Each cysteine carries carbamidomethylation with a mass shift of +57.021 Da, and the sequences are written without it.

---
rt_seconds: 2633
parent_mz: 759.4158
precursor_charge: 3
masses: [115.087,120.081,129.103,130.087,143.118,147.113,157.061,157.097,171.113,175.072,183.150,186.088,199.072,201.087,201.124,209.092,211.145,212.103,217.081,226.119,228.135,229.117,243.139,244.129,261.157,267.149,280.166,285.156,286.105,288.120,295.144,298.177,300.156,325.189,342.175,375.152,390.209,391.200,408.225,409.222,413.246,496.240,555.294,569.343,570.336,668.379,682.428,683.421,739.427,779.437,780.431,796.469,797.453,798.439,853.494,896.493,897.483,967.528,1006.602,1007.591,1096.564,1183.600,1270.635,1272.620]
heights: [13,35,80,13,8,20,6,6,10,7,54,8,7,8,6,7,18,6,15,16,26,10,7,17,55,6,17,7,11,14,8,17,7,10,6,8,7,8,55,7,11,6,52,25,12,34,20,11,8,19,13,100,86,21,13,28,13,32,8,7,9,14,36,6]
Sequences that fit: unassigned
Measured neutral mass: 2275.226 Da

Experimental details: Source species: Corallium rubrum. The sample: material: axial skeleton; extract: soluble organic matrix (acetic acid soluble); setting: aquarium-cultured colonies, 18 °C seawater. Cleaved with trypsin. Acquisition instrument: Q Exactive HF.